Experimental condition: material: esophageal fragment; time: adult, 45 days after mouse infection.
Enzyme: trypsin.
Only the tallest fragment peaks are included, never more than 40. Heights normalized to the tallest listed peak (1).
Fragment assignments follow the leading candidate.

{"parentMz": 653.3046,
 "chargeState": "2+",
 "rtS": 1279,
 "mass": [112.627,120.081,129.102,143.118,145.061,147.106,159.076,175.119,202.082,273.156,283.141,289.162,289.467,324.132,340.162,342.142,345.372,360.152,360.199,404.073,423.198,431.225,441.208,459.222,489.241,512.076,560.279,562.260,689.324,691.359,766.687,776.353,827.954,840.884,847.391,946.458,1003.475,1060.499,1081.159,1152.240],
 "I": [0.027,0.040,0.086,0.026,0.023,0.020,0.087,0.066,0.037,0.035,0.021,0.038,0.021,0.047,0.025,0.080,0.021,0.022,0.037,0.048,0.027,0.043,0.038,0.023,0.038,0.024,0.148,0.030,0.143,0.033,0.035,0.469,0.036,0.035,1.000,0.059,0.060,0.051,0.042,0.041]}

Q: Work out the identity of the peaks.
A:
y1 +R: 175.119
y2 +N: 289.162
y3 +A: 360.199
y4 +E: 489.241
y5 +A: 560.279
y6 +E: 689.324
y7 +S: 776.353
y8 +A: 847.391
y9 +V: 946.458
y10 +G: 1003.475
y11 +G: 1060.499
b2 +TG: 159.076
b5 +SGG: 360.152
b6 +V: 459.222
b5-18: 342.142
b6-18: 441.208
a6: 431.225
internal-GS: 145.061
internal-GSG: 202.082

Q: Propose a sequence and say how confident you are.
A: TGSGGVASEAEANR
Probability correct: 0.99

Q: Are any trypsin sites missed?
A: None.

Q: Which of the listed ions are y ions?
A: y1, y2, y3, y4, y5, y6, y7, y8, y9, y10 and y11.

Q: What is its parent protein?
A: Matrin-type domain-containing protein (A0A3Q0KHW9), residues 11 to 24.